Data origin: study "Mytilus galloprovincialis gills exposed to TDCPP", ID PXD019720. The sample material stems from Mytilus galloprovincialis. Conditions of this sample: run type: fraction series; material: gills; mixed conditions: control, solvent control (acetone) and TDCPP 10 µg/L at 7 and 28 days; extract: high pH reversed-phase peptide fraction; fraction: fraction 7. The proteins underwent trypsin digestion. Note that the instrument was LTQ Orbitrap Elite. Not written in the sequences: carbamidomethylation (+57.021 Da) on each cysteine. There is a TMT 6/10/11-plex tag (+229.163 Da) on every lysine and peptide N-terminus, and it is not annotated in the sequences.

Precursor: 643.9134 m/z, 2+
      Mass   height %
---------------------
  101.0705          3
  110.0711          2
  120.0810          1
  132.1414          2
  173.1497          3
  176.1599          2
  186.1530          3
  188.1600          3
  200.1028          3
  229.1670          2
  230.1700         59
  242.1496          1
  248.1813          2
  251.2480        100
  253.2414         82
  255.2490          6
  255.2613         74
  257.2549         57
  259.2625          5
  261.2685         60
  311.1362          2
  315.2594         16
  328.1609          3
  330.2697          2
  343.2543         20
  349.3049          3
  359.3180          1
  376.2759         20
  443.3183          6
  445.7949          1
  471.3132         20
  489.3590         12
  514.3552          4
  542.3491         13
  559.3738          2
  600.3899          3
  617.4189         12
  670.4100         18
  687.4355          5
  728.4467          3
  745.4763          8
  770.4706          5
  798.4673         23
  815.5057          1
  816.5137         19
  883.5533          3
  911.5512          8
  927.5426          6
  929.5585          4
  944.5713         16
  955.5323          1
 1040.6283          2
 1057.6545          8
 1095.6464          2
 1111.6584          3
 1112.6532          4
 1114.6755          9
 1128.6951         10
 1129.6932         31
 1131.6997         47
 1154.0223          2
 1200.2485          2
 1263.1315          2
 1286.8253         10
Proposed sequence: LQAQQLK (0.90) or LQAQQIK (0.10)
Modified residues: only the fixed ones | Precursor error: -0.1 ppm | Share of listed intensity explained: 36% | Backbone bonds with an ion: 6 of 6 | Observed mass: 1285.812 Da | Order not shown by the fragments: none
Fragment assignments under the best match:
376.2759: y1 +K
489.3590: y2 +L
617.4189: y3 +Q
745.4763: y4 +Q
816.5137: y5 +A
944.5713: y6 +Q
343.2543: b1 +L
471.3132: b2 +Q
542.3491: b3 +A
670.4100: b4 +Q
798.4673: b5 +Q
911.5512: b6 +L
600.3899: y3-NH3
728.4467: y4-NH3
927.5426: y6-NH3
315.2594: a1
443.3183: a2
514.3552: a3
770.4706: a5
883.5533: a6
1286.8253: parent
328.1609: internal-QAQ
101.0705: imm(Q)
230.1700: cleaved tag